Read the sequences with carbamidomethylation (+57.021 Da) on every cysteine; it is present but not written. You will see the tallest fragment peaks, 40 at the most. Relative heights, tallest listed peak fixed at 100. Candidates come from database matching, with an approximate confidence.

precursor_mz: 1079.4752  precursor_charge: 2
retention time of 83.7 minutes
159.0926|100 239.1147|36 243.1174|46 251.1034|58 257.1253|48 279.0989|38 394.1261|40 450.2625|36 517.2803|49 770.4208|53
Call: DYDWTSELCSMPGVIFHT (0.90)
Modified residues: only the fixed ones; Formula: C96H136N22O31S2; Calculated monoisotopic mass: 2156.9183 Da; Error: +8.1 ppm; Matched intensity: 84%; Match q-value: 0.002; Neutral mass: 2156.936 Da; Termini: one end was not made by the enzyme
Ions assigned:
- 159.09: imm W
- 239.11: y2-H2O+
- 251.10: a2+
- 257.13: y2+
- 279.10: b2+
- 394.13: b3+
- 517.28: y4+
- 770.42: y7+

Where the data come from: Sample origin: Equus caballus. Conditions of this sample: material: synovial fluid; extract: ProteoMiner depleted. Enzymatic digestion was performed using trypsin. Instrument = Q Exactive.